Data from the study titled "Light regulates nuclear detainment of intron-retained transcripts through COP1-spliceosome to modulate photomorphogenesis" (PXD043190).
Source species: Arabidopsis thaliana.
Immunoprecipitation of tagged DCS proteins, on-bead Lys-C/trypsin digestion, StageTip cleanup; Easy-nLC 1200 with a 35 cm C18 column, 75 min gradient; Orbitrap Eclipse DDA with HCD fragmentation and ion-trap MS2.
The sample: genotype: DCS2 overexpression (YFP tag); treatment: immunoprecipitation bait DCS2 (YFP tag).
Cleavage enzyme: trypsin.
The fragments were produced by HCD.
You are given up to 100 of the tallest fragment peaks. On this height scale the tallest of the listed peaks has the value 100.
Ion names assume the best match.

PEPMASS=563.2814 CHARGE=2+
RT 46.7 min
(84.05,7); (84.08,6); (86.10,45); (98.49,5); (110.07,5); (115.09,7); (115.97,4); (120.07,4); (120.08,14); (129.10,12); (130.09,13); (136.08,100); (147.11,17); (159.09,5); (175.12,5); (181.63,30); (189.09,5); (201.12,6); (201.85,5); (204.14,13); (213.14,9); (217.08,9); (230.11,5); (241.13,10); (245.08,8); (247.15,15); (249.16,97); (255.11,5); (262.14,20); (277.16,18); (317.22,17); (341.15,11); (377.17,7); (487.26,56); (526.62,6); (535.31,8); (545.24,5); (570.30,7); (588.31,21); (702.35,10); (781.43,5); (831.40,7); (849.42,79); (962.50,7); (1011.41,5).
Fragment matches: 136.08 immonium Y | 249.16 a2 | 849.42 y7 | 487.26 y4 | 86.10 immonium L/I | 588.31 y5 | 262.14 y2 | 277.16 b2 | 147.11 y1 | 120.08 immonium F | 130.09 y1-NH3 | 129.10 y1-H2O | 341.15 internal-PQD | 702.35 y6 | 570.30 y5-H2O | 962.50 y8 | 84.05 immonium Q-NH3 | 84.08 immonium K-NH3
Assignment: YIFNTPQDK
ID confidence: 99%
Mods: none; Elemental formula: C52H76N12O16; Monoisotopic mass: 1124.5502 Da; Precursor error: -1.8 ppm; Matched intensity: 71%; Bonds covered: 7 of 8; Precursor neutral mass: 1124.548 Da; Stretches of unproven order: P6-Q7